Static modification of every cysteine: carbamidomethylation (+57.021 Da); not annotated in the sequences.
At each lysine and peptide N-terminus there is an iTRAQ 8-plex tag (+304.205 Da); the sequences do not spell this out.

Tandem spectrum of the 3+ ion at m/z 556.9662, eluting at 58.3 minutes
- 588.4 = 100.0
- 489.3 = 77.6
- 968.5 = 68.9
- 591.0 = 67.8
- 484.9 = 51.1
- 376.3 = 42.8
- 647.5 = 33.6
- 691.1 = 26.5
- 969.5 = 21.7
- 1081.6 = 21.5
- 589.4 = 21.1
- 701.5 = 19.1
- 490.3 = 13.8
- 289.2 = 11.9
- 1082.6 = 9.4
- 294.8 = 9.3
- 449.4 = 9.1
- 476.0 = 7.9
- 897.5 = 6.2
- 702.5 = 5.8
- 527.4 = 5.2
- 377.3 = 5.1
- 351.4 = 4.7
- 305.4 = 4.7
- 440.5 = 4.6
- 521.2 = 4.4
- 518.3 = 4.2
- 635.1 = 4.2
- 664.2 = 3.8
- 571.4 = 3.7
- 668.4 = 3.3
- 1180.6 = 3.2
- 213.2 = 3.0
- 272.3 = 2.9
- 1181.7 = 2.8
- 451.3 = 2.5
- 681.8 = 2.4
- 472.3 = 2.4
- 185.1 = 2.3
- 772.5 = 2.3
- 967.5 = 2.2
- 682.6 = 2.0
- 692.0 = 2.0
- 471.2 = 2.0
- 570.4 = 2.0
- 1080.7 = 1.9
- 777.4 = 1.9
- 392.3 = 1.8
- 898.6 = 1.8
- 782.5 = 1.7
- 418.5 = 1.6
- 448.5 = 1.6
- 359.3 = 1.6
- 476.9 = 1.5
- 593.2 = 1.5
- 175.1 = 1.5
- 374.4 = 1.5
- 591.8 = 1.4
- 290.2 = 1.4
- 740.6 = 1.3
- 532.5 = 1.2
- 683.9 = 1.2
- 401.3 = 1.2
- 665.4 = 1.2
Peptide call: SEFNDAIVISNR
Match confidence: 0.99
Could also be: none found
Monoisotopic mass: 1667.8786 Da
Precursor error: -1.1 ppm
Intensity explained: 89%
Protein match: Neuralized-like protein 4 (Neurl4, D4A198)
Position in protein: 745-756
Observed mass: 1667.877 Da
Order not shown by the fragments: N11-R12
Explained peaks:
- y2, 289.2
- y3, 376.3
- y4, 489.3
- y5, 588.4
- y5²⁺, 294.8
- y6, 701.5
- y6²⁺, 351.4
- y7, 772.5
- b1, 392.3
- b2, 521.2
- b3, 668.4
- b4, 782.5
- b5, 897.5
- b5²⁺, 449.4
- b6, 968.5
- b6²⁺, 484.9
- b7, 1081.6
- b8, 1180.6
- b8²⁺, 591.0
- b9²⁺, 647.5
- b10²⁺, 691.1
- y2-NH3, 272.3
- y4-NH3, 472.3
- y5-NH3, 571.4
- y3 iso1, 377.3
- y4 iso1, 490.3
- y5 iso1, 589.4
- y6 iso1, 702.5
- b5 iso1, 898.6
- b6 iso1, 969.5
- b7 iso1, 1082.6
- b8 iso1, 1181.7

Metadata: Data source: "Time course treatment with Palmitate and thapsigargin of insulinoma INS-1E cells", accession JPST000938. Sample from Rattus rattus. Conditions of this sample: material: INS-1E insulinoma cells; strain: INS-1E. Digestion protease: trypsin. The spectra come from LTQ Orbitrap Velos, and fragmentation was by CID. MS2 resolution: low (0.5 m/z tolerance).